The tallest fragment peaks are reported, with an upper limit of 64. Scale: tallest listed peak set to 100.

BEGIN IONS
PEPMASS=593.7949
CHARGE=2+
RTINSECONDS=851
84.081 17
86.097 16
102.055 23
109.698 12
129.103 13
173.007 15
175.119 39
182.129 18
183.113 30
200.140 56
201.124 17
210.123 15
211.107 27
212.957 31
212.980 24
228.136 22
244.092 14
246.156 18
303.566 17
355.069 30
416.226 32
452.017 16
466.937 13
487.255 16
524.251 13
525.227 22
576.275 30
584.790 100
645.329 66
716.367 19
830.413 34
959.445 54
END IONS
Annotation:
ion	m/z
y1 +R	175.119
y4 +GPS	416.226
y5 +A	487.255
y7 +GT	645.329
y8 +A	716.367
y9 +N	830.413
y10 +E	959.445
b2 +QV	228.136
b2-H2O	210.123
b2-NH3	211.107
b5-H2O	524.251
b5-NH3	525.227
a2	200.140
precursor-H2O^2	584.790
internal EN	244.092
imm. E	102.055
Leading candidate: QVENAGTAGPSR
Conf.: 0.99
PTMs: none; Calculated mass: 1185.5738 Da; Backbone bonds with an ion: 7 of 11; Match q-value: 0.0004; Protein match: Septin 9 (SEPTIN9, A0A3Q1MB56); Protein positions: 117-128; Neutral mass: 1185.575 Da

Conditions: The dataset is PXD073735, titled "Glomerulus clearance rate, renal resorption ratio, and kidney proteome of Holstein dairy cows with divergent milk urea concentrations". Sample from Bos taurus. Sample details: strain: German Holstein; material: kidney cortex and medulla; medium: total mixed ration, 15% crude protein. Proteins were digested with trypsin. What were the spectra measured on? Q Exactive HF.